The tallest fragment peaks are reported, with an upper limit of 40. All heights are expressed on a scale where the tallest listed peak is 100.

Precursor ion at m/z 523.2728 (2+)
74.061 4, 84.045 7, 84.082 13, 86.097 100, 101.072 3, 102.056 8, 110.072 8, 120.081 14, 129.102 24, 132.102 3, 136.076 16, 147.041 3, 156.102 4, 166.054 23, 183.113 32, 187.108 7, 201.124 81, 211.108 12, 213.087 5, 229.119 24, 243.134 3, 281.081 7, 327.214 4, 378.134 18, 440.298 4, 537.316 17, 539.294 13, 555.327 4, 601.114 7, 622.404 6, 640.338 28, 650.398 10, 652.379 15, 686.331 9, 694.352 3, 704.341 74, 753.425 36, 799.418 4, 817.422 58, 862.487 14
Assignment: EVIGRLPDM[+15.9949]
Est. probability: 0.99
Modified residues: oxidation on M9 | Calculated mass: 1044.5274 Da | Precursor mass error: +3.5 ppm | Source protein: Protein O-glucosyltransferase 1 (POGLUT1, Q8NBL1) | Protein positions: 117-125
Fragment ions: 84.045 -> E-H2O immonium; 86.097 -> L/I immonium; 102.056 -> a1; 166.054 -> y1; 201.124 -> a2; 211.108 -> b2-H2O; 213.087 -> internal PD; 229.119 -> b2; 281.081 -> y2; 327.214 -> internal IGR; 378.134 -> y3; 440.298 -> internal IGRL; 537.316 -> b5-H2O; 555.327 -> b5; 650.398 -> b6-H2O; 686.331 -> y6-H2O; 704.341 -> y6; 753.425 -> y7-CH4SO; 799.418 -> y7-H2O; 817.422 -> y7; 862.487 -> b8-H2O

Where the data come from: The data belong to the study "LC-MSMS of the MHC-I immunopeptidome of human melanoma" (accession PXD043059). Biological source: Homo sapiens. Tissue or cell lysis in CHAPS buffer, MHC I immunoprecipitation with W6/32 antibody beads, acid elution, C18 stage-tip peptide isolation; nanoLC-MS/MS on Orbitrap (Q Exactive HF / HF-X), positive mode, data-dependent acquisition. Conditions of this sample: extract: MHC class I immunoprecipitated peptides. The peptides were measured without protease digestion.